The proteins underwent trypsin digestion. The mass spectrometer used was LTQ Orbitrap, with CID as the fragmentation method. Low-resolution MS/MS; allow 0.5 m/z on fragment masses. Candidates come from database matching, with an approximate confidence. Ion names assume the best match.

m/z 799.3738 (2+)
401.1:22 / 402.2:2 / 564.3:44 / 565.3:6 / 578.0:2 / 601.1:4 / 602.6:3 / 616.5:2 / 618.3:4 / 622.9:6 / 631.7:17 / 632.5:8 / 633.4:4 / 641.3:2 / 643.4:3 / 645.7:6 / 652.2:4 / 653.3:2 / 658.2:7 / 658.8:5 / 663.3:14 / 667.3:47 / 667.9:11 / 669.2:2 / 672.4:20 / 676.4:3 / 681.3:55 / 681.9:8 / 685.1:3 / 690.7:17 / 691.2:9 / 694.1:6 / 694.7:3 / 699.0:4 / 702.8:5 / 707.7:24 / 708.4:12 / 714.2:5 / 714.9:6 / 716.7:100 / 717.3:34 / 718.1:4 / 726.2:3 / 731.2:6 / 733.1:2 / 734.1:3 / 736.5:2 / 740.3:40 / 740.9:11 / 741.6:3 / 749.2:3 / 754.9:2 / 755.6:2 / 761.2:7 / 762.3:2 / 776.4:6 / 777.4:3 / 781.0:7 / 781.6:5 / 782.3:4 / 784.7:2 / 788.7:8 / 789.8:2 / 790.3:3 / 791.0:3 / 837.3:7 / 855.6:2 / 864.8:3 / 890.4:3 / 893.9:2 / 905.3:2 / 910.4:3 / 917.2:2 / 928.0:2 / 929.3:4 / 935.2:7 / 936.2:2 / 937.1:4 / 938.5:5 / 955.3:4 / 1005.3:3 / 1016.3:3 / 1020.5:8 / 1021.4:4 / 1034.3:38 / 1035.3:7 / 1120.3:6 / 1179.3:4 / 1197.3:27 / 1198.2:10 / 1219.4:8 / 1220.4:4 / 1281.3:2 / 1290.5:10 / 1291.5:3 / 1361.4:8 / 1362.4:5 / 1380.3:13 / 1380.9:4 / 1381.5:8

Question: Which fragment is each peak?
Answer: [(401.1, "y3"), (402.2, "y3 M+1"), (564.3, "y4"), (565.3, "y4 M+1"), (578.0, "b5"), (663.3, "y5"), (776.4, "y6"), (777.4, "y6 M+1"), (917.2, "b8-H2O"), (1016.3, "b9-H2O"), (1020.5, "y8"), (1021.4, "y8 M+1"), (1034.3, "b9"), (1035.3, "b9 M+1"), (1197.3, "b10"), (1198.2, "b10 M+1")]

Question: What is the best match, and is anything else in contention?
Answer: YADEVDEIVYPER - 0.99

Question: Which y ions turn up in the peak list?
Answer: y3, y4, y5, y6 and y8.

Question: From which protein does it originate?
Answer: TRK potassium uptake system protein (trkA6, Q9HNV8, Halobacterium salinarum), residues 142 to 154.